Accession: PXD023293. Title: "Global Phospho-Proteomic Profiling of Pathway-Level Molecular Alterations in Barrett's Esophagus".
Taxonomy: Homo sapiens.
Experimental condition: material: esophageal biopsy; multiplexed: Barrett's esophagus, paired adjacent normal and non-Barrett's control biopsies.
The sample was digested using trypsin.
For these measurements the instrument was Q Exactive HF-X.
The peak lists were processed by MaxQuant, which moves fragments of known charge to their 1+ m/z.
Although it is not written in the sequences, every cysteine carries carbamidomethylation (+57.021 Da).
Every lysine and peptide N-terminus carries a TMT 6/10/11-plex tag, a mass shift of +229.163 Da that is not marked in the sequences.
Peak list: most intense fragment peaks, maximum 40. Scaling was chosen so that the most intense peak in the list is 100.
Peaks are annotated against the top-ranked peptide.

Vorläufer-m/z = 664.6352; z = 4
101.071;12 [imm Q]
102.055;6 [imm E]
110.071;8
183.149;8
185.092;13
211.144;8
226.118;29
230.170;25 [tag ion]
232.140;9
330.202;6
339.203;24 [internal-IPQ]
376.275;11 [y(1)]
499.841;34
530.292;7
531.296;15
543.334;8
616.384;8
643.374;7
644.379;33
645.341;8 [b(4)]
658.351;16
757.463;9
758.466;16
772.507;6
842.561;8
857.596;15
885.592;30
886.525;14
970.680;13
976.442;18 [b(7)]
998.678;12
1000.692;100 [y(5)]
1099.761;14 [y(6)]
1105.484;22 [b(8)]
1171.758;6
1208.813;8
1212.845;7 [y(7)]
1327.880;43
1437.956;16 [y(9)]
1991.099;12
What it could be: {"ATNESEDEIPQLVPIGKK": 0.90}
Mods: only the fixed ones
Elemental formula: C109[13C]12H202N25[15N]3O37
Cleavages seen: 8 of 17
Protein's organism: Homo sapiens